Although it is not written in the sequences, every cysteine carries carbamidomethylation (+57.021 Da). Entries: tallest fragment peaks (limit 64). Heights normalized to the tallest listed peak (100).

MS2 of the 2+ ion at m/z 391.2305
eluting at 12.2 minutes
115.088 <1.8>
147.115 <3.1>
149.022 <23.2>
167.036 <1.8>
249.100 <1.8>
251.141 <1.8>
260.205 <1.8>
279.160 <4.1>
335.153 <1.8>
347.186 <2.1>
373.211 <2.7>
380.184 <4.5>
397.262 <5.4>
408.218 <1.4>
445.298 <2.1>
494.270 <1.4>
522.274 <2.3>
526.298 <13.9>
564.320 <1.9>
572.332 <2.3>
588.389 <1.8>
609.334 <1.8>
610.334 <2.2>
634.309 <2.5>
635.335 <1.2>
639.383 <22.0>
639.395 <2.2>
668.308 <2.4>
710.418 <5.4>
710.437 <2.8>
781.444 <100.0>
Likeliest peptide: AAIEHIK
Posterior probability: 99%
Modifications: none
Elemental formula: C35H60N10O10
Calculated monoisotopic mass: 780.4494 Da
Backbone bonds with an ion: 6 of 6
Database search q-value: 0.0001
Order taken from the database: none
Fragment assignments:
y1+	147.115
y2+	260.205
y3+	397.262
y4+	526.298
y5+	639.383
y6+	710.418
b5+	522.274
b6+	635.335
a2+	115.088
a5+	494.270

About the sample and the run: Proteins were cut into peptides with trypsin.